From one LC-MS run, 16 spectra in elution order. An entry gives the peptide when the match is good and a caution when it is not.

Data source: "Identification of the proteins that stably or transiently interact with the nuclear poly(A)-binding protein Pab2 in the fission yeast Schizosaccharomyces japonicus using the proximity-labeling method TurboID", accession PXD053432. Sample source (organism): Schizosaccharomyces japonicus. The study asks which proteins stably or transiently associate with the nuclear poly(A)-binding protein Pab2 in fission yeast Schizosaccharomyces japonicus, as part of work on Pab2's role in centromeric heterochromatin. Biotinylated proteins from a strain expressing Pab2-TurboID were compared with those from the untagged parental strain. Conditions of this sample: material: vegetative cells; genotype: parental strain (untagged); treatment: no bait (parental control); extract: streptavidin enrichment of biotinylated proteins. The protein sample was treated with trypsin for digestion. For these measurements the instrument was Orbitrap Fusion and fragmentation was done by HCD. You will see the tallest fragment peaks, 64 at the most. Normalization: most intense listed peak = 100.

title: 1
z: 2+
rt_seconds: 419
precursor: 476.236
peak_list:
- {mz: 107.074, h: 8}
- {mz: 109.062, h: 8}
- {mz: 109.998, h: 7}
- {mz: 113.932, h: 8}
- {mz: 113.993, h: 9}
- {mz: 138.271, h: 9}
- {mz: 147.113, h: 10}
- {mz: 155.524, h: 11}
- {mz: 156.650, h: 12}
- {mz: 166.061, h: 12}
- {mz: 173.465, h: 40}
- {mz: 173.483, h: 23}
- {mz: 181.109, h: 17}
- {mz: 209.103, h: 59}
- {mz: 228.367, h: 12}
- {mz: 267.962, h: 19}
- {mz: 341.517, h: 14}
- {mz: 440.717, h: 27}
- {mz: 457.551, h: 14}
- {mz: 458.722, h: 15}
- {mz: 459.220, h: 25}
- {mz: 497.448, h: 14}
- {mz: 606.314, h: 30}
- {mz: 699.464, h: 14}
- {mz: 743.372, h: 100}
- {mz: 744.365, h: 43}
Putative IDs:
* AHHESVGSK (confidence 75%)
Fragment assignments: 147.113 -> y1; 181.109 -> a2; 209.103 -> b2; 440.717 -> y8^2; 606.314 -> y6; 743.372 -> y7

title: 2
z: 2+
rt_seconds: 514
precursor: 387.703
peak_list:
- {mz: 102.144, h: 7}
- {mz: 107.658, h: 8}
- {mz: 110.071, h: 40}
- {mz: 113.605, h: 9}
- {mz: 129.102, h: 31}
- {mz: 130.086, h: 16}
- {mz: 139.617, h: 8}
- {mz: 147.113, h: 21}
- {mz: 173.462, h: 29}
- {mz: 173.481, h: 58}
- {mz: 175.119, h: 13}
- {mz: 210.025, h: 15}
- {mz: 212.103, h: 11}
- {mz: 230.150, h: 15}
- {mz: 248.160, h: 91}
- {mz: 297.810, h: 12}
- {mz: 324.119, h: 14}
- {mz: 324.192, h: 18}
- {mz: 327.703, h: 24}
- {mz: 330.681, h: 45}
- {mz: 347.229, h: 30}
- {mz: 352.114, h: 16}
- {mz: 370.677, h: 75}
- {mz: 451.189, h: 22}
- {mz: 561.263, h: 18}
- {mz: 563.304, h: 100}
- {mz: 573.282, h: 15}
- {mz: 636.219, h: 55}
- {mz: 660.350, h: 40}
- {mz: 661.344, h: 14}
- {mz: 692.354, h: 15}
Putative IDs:
* NPSEVTK (confidence 90%)
Fragment assignments: 129.102 -> y1-H2O; 130.086 -> y1-NH3; 147.113 -> y1; 212.103 -> b2; 230.150 -> y2-H2O; 248.160 -> y2; 330.681 -> y6^2; 347.229 -> y3; 563.304 -> y5; 660.350 -> y6

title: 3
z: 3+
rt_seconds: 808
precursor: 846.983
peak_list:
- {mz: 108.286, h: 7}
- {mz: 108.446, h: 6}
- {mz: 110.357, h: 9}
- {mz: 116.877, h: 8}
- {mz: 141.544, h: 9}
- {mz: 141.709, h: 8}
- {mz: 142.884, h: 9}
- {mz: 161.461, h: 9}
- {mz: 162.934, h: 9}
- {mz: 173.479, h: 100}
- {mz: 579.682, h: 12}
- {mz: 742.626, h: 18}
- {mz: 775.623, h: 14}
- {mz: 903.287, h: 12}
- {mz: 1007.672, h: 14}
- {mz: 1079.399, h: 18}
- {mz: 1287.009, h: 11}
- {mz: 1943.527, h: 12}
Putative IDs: unidentified

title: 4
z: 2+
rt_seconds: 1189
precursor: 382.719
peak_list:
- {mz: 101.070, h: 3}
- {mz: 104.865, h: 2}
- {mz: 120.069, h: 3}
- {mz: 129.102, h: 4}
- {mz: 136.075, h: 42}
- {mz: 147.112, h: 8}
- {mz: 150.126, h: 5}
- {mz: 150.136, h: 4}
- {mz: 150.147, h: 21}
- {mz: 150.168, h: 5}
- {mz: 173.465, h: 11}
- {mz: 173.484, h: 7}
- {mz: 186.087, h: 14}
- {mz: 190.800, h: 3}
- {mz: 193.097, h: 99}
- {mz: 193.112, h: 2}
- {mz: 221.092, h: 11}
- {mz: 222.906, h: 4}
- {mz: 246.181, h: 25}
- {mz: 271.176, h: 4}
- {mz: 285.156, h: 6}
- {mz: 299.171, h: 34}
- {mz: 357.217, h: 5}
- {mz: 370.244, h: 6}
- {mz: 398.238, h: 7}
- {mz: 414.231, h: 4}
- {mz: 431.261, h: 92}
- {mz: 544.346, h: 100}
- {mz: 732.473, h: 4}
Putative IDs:
* GYIGQVK (confidence 65%)
Fragment assignments: 101.070 -> imm Q; 129.102 -> y1-H2O; 136.075 -> imm Y; 147.112 -> y1; 186.087 -> GQ internal; 193.097 -> a2; 221.092 -> b2; 246.181 -> y2; 285.156 -> GQV internal; 299.171 -> IGQ internal; 357.217 -> y3-NH3; 398.238 -> IGQV internal; 414.231 -> y4-NH3; 431.261 -> y4; 544.346 -> y5

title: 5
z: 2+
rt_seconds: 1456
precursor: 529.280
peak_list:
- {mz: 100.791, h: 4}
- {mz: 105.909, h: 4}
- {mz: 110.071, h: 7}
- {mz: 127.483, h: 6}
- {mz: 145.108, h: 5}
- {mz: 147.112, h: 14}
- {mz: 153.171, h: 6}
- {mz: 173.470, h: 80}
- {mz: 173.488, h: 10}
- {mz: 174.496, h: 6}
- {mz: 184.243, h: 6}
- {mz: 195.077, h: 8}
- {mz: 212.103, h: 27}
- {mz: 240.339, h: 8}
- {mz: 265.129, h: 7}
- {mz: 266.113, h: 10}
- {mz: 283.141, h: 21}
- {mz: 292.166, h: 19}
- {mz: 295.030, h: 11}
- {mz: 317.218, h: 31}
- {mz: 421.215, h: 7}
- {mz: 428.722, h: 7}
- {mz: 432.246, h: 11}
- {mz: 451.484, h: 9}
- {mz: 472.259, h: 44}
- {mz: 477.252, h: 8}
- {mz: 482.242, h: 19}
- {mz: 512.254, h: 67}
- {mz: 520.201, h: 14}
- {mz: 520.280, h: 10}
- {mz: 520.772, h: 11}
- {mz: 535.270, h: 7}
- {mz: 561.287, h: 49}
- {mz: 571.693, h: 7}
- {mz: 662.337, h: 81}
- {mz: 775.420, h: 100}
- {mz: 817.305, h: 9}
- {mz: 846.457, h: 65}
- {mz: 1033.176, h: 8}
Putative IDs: no peptide assigned

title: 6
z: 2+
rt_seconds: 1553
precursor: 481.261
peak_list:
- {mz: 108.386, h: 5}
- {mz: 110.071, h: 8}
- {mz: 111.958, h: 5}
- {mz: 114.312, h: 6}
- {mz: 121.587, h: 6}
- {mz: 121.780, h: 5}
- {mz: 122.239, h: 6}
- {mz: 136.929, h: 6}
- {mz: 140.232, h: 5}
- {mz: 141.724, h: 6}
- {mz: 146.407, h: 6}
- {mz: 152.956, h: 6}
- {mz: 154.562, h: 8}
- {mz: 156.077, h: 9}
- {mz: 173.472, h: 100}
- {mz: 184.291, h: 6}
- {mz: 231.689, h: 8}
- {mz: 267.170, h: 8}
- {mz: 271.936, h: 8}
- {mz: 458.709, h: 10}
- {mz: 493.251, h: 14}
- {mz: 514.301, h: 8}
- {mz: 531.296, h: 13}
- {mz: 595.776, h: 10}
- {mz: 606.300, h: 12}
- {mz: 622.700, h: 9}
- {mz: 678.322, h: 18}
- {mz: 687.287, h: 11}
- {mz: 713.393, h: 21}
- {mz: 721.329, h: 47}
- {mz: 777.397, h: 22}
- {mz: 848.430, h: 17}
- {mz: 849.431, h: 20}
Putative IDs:
* IAVM[Oxidation]DLQR (confidence 90%)
Fragment assignments: 531.296 -> y4; 678.322 -> y5; 713.393 -> y6-CH4SO; 777.397 -> y6; 848.430 -> y7

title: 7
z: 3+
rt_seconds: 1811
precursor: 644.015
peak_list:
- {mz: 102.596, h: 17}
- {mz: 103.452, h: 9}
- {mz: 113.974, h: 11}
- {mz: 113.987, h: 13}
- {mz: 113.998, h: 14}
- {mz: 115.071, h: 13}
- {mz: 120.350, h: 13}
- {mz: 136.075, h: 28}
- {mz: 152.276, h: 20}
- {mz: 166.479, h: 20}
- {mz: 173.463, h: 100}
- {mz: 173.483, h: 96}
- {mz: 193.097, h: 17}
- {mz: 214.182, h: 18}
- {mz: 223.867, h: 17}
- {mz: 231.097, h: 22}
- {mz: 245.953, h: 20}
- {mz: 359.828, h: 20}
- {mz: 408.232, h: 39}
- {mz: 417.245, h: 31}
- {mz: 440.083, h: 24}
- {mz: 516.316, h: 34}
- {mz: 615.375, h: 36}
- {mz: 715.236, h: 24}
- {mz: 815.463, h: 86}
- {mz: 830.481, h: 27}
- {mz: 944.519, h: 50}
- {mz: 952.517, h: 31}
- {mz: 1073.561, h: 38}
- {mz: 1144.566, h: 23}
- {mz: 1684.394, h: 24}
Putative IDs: no confident match

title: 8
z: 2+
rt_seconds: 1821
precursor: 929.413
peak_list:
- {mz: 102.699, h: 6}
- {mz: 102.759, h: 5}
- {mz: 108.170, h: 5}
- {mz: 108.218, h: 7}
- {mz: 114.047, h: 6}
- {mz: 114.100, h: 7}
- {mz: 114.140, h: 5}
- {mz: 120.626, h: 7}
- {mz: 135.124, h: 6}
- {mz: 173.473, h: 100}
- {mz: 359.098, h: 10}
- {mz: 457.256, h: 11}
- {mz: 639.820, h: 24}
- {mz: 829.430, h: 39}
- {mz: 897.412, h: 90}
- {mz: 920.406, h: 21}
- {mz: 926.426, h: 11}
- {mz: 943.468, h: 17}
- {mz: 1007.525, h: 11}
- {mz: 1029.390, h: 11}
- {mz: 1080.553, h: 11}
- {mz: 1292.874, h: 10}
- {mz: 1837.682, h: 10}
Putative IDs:
* [Acetyl]-M[Oxidation]SSSEPTHNPFQAPNR (confidence 90%)
Fragment assignments: 457.256 -> y4; 639.820 -> y11^2; 829.430 -> y7; 897.412 -> precursor-CH4SO^2; 920.406 -> precursor-H2O^2; 943.468 -> y8; 1029.390 -> b9; 1080.553 -> y9

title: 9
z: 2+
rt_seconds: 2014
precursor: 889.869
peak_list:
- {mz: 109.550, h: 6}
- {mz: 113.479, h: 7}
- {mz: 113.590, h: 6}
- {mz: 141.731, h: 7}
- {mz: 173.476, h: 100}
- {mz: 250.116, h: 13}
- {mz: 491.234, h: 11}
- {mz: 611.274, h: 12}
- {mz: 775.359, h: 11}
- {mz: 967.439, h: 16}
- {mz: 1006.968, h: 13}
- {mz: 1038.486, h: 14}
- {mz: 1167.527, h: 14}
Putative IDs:
* NYSSC[Carbamidomethyl]EANELSDAYR (confidence 90%)
Fragment assignments: 250.116 -> a2; 611.274 -> y5; 967.439 -> y8; 1038.486 -> y9; 1167.527 -> y10

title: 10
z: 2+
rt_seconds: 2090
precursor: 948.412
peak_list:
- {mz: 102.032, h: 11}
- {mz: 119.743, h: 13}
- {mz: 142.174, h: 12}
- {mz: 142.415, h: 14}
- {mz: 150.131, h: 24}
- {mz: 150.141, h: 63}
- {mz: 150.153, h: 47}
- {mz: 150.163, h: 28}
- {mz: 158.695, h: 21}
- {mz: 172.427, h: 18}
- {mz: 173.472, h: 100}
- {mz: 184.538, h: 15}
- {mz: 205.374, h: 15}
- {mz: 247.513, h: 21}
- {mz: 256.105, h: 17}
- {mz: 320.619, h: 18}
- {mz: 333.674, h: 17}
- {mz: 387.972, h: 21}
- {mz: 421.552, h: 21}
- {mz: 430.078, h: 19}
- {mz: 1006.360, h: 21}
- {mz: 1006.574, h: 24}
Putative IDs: unassigned

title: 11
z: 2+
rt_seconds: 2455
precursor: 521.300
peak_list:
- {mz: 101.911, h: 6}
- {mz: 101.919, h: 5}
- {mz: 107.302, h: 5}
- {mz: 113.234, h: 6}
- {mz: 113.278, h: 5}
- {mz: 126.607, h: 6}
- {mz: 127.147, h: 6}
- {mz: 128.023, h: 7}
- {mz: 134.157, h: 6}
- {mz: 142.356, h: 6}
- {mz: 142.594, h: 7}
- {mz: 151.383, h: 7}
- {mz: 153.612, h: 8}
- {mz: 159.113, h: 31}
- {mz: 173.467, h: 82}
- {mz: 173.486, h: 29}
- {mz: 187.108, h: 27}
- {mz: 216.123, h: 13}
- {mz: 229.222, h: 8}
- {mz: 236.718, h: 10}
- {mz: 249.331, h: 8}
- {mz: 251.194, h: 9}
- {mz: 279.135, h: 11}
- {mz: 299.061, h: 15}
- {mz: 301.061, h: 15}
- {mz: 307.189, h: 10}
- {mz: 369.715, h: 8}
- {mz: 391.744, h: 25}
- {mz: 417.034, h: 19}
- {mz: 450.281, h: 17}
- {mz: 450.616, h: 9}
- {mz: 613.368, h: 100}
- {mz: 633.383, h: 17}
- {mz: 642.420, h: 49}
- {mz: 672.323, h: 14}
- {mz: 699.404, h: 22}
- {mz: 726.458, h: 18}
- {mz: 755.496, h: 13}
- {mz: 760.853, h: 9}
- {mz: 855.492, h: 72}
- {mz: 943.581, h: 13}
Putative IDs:
* SVELPEVIR (confidence 50%)
Fragment assignments: 159.113 -> a2; 187.108 -> b2; 307.189 -> y5^2; 613.368 -> y5; 726.458 -> y6; 855.492 -> y7

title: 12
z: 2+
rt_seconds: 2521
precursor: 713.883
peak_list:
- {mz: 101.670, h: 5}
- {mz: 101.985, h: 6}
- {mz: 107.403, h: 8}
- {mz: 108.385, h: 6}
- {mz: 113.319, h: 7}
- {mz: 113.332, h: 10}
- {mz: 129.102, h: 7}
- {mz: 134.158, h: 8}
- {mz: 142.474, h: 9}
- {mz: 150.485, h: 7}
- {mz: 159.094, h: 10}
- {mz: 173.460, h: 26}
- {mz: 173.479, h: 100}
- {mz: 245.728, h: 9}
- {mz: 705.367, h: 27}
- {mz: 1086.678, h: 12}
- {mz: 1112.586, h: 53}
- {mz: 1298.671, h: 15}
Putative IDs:
* KWGPEQVQIWR (confidence 60%)
Fragment assignments: 159.094 -> imm W; 705.367 -> precursor-NH3^2; 1112.586 -> y9; 1298.671 -> y10

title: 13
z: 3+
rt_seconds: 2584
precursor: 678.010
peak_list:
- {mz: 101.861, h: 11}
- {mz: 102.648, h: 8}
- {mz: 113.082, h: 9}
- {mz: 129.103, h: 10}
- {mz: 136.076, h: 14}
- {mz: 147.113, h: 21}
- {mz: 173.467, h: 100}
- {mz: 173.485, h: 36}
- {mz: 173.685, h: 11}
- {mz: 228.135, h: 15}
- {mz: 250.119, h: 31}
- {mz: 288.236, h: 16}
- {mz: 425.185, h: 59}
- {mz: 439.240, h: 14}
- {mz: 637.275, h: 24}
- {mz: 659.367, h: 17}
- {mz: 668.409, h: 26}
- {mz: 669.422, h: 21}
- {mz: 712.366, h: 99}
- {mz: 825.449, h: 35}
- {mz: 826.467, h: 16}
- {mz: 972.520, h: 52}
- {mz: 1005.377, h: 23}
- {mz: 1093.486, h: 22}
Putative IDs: not identified

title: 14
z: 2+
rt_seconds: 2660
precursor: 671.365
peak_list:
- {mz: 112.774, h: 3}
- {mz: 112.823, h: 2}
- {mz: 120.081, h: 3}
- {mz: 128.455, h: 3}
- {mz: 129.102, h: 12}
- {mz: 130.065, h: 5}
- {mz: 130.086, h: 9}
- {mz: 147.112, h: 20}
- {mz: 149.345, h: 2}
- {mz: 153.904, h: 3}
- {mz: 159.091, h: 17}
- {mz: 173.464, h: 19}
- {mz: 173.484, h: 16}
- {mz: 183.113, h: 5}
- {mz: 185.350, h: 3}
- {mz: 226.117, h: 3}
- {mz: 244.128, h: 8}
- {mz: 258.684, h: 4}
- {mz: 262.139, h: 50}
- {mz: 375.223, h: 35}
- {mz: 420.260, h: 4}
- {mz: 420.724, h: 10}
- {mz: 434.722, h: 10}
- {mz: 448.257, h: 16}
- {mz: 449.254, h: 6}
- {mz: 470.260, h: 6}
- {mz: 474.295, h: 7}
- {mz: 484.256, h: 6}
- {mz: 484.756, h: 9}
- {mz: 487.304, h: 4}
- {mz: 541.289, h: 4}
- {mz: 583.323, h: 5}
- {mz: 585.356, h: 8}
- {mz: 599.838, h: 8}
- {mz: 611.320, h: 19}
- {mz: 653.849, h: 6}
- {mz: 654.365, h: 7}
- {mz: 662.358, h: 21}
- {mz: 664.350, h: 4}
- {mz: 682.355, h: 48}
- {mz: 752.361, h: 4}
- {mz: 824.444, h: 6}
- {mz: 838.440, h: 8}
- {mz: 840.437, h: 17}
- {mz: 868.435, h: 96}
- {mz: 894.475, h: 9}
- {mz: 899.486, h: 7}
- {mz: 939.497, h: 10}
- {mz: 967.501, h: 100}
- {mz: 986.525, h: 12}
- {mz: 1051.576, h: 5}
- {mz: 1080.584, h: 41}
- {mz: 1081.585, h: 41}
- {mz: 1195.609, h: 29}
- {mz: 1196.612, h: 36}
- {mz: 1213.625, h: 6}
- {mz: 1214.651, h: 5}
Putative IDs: unassigned

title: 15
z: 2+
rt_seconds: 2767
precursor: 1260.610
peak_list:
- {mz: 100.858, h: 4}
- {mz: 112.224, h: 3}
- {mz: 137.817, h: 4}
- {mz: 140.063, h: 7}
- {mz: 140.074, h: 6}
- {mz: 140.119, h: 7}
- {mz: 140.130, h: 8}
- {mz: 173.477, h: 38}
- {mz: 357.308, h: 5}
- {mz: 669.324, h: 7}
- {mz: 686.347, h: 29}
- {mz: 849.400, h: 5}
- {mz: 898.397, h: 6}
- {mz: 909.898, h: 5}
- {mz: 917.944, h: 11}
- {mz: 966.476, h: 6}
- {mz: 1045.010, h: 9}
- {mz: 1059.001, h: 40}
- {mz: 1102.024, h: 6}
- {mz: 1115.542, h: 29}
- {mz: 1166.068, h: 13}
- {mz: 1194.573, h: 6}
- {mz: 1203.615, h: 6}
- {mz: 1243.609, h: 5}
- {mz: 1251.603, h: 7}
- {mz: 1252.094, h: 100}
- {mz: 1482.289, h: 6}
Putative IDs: no confident match

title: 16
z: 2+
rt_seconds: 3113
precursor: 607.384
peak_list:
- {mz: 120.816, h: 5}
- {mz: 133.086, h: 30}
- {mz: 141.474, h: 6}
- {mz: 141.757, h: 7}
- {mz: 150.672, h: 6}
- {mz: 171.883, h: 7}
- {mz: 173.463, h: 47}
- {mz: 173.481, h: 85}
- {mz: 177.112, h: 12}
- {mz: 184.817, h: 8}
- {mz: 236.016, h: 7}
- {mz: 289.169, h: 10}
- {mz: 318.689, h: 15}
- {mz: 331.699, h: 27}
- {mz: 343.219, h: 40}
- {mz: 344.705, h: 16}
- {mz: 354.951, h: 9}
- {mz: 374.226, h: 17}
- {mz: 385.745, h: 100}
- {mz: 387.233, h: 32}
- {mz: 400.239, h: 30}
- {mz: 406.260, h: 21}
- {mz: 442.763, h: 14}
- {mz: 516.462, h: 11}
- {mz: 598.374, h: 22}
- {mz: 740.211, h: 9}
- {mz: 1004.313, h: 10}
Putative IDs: no peptide assigned